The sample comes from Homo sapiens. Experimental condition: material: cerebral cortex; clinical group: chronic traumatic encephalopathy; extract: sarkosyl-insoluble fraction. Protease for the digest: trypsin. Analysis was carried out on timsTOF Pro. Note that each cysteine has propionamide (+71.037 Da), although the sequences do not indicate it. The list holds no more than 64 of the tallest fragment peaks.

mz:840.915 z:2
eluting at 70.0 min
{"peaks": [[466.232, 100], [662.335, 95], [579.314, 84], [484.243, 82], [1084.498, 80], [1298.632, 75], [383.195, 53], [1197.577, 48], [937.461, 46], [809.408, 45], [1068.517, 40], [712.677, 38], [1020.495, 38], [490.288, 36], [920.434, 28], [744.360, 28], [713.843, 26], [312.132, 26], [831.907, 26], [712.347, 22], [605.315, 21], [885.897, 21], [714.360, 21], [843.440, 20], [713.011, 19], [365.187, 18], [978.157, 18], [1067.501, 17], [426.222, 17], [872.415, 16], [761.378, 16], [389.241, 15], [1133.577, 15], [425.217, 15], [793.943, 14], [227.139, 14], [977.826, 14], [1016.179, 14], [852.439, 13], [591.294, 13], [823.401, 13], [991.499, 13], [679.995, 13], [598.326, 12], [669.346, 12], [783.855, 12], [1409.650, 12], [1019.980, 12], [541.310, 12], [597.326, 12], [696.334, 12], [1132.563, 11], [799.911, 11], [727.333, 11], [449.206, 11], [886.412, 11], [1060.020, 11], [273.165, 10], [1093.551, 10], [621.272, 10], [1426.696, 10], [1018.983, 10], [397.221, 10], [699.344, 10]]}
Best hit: (+27.99)-EIQTLMQFGDTEIK 60% or EIQT(+27.99)LMQFGDTEIK 10% or other 30%
The doubt is over which residue is modified.
Observed mass: 1679.815 Da
Annotated peaks, taking the likeliest candidate:
389.24	y3
490.29	y4
591.29	y10^2
605.32	y5
662.34	y6
727.33	b6-17
744.36	b6
809.41	y7
831.91	p-18^2
872.42	b7
920.43	y8-17
937.46	y8
1068.52	y9